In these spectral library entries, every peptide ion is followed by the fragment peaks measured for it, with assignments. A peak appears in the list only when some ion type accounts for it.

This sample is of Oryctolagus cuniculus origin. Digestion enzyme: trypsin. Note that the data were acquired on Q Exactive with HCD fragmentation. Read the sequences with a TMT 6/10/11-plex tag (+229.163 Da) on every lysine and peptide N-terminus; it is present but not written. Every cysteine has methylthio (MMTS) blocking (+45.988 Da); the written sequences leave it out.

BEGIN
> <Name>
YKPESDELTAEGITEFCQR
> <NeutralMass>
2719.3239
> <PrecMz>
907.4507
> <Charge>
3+
n;mass;int [%];annotation
1;120.081;10;imm F
2;173.092;10;int TA
3;175.119;33;y_1
4;230.170;72;intact tag
5;231.097;9;int TE
6;286.151;10;y_2-NH3
7;365.238;10;a_1
8;375.749;18;b_2++
9;393.233;18;b_1
10;452.173;9;y_3
11;488.796;18;b_4++
12;589.826;100;b_6++
13;599.242;22;y_4
14;654.347;83;b_7++
15;710.888;30;b_8++
16;728.284;11;y_5
17;750.490;15;b_2
18;752.408;23;b_9-H2O++
19;761.412;22;b_9++
20;796.932;12;b_10++
21;829.332;26;y_6
22;889.964;15;b_12++
23;999.437;37;y_8
24;1128.480;22;y_9
25;1199.517;27;y_10
26;1300.565;25;y_11
27;1307.689;9;b_7
28;1542.691;9;y_13
END
Reliability: confident, 99%

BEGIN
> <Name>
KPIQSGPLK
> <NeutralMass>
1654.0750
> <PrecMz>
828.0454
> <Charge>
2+
n;mass;int [%];annotation
1;230.170;100;intact tag
2;376.275;30;y_1
3;559.431;27;a_1
4;586.414;16;y_3
5;587.427;79;b_1
6;640.408;11;b_8++
7;643.433;11;y_4
8;730.464;13;y_5
9;858.524;16;y_6
10;925.628;10;b_4
11;1012.647;10;b_5
12;1068.657;54;y_8
END
Reliability: confident, 99%

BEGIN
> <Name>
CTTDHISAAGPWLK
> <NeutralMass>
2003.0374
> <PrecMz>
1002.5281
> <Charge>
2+
n;mass;int [%];annotation
1;110.072;29;imm H
2;230.170;91;intact tag
3;376.275;48;y_1
4;379.165;13;b_1
5;452.215;18;a_2
6;489.360;22;y_2
7;696.288;100;b_4
8;772.485;23;y_4
9;829.511;27;y_5
10;833.346;74;b_5
11;900.553;21;y_6
12;1058.614;36;y_8
END
Reliability: confident, 99%

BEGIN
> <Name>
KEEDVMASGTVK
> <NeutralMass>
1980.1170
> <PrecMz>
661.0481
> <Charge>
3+
n;mass;int [%];annotation
1;230.170;30;intact tag
2;376.275;25;y_1
3;423.260;5;b_3++
4;475.344;10;y_2
5;480.773;100;b_4++
6;530.307;18;b_5++
7;595.828;19;b_6++
8;631.341;6;b_7++
9;633.410;6;y_4
10;720.448;22;y_5
11;791.484;9;y_6
12;960.539;10;b_4
END
Reliability: confident, 99%